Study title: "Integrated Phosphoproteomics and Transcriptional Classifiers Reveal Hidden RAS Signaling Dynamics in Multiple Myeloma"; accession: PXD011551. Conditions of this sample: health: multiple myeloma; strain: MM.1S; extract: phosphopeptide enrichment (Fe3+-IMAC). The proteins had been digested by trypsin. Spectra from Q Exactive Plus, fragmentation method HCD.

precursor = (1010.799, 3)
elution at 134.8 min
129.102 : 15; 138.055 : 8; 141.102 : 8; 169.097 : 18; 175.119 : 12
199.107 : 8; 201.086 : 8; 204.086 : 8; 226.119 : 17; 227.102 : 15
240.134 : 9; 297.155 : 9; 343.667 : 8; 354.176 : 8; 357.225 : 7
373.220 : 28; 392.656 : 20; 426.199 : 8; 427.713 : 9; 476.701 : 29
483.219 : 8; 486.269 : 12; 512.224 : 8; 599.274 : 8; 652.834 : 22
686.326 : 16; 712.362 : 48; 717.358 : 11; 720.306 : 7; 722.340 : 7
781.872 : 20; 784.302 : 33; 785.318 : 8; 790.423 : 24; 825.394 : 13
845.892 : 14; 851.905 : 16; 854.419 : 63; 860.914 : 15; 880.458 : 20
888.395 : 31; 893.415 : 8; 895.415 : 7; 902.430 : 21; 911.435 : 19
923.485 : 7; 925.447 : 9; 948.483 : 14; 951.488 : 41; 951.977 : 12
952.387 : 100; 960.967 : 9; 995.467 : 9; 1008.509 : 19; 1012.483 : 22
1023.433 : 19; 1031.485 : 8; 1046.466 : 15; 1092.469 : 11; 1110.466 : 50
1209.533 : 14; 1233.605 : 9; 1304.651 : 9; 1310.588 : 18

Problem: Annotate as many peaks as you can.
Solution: {"y1 +R": 175.119, "y3 +PT": 373.220, "y6 +PM[+15.9949]S[+79.9663]": 784.302, "y6^2+": 392.656, "y8 +PA": 952.387, "y8^2+": 476.701, "y9 +A": 1023.433, "y9^2+": 512.224, "y10 +S": 1110.466, "y11 +V": 1209.533, "y12 +T": 1310.588, "b3 +ISR": 357.225, "b4 +E": 486.269, "b6 +PE": 712.362, "b8 +PA": 880.458, "b9 +A": 951.488, "b10 +G": 1008.509, "b13 +PQA": 1304.651, "b13^2+": 652.834, "b14^2+ +E": 717.358, "b15^2+ +E": 781.872, "b16^2+ +S": 825.394, "b17^2+ +A": 860.914, "b18^2+ +T": 911.435, "b19^2+ +V": 960.967, "y6-H3PO4": 686.326, "y6-CH4SO": 720.306, "y6-H3PO4^2+": 343.667, "y8-H3PO4": 854.419, "y8-CH4SO": 888.395, "y8-H3PO4^2+": 427.713, "y9-H3PO4": 925.447, "y10-H3PO4": 1012.483, "y10-CH4SO": 1046.466, "b17-H2O^2+": 851.905, "b18-H2O^2+": 902.430, "b21-NH3^2+": 1031.485, "PA-CO internal": 141.102, "PA internal": 169.097, "PT internal": 199.107, "AE internal": 201.086, "PQ internal": 226.119, "EP internal": 227.102, "PAA internal": 240.134, "PQA internal": 297.155, "AGPQ internal": 354.176, "PQAE internal": 426.199}

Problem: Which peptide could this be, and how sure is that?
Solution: ISREPEPAAGPQAEESATVSAPAPM[+15.9949]S[+79.9663]PTR
Certainty: very high

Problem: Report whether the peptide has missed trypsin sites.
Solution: It contains 1, located after R3.

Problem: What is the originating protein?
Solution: Sodium channel modifier 1 (SCNM1, Q9BWG6), residues 158 to 186.

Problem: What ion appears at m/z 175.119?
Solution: m/z 175.119, ion y1, the last residue (R), charge 1+.